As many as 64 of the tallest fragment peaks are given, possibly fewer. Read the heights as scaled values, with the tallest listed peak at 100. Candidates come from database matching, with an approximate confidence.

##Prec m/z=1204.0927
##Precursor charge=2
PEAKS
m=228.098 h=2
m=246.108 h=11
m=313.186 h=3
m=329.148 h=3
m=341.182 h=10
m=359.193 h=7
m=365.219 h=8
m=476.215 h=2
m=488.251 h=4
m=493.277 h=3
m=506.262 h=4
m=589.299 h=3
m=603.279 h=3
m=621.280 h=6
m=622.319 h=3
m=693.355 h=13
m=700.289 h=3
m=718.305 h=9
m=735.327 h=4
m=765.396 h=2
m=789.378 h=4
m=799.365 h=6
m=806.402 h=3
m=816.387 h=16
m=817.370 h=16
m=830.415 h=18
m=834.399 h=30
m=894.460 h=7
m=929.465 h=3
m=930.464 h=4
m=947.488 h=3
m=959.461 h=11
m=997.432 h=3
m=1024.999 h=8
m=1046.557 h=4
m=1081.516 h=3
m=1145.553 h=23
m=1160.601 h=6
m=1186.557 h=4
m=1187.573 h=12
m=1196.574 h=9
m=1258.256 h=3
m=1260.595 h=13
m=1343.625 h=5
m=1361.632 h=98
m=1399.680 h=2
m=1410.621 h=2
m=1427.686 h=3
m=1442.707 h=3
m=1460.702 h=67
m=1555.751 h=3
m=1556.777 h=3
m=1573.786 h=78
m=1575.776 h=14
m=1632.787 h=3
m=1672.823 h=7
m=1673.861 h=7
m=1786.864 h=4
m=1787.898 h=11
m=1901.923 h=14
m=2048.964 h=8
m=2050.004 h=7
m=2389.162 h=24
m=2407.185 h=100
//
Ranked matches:
#1 SGTIFDNVLVTDSVEHAEQFAK [firm, 99%]
Molecular formula: C106H163N27O37
Calculated monoisotopic mass: 2406.1703 Da
Mass error: +0.2 ppm
Cleavages seen: 16 of 21
From protein: Calreticulin (NEMVEDRAFT_v1g61368, A7RK57)
Protein's organism: Nematostella vectensis
Neutral mass: 2406.171 Da
Assigned peaks: 228.098 b(3)-H2O+ | 246.108 b(3)+ | 329.148 DNV internal | 341.182 b(4)-H2O+ | 359.193 b(4)+ | 365.219 y(3)+ | 476.215 FDNV internal | 488.251 b(5)-H2O+ | 493.277 y(4)+ | 506.262 b(5)+ | 603.279 b(6)-H2O+ | 621.280 b(6)+ | 622.319 y(5)+ | 693.355 y(6)+ | 718.305 b(7)-NH3+ | 735.327 b(7)+ | 806.402 a(8)+ | 816.387 b(8)-H2O+ | 817.370 b(8)-NH3+ | 830.415 y(7)+ | 834.399 b(8)+ | 929.465 b(9)-H2O+ | 930.464 b(9)-NH3+ | 947.488 b(9)+ | 959.461 y(8)+ | 1024.999 y(18)++ | 1046.557 b(10)+ | 1145.553 y(10)+ | 1260.595 y(11)+ | 1343.625 y(12)-H2O+ | 1361.632 y(12)+ | 1442.707 y(13)-H2O+ | 1460.702 y(13)+ | 1556.777 y(14)-NH3+ | 1573.786 y(14)+ | 1901.923 y(17)+ | 2407.185 p+

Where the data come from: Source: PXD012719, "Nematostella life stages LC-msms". Sample: Nematostella vectensis. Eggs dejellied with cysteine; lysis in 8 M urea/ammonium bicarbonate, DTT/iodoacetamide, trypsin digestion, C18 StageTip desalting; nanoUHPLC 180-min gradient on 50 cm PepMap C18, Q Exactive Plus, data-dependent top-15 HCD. Cleaved with trypsin. Processing: isotope clusters collapsed and converted to charge 1; other peaks left as measured.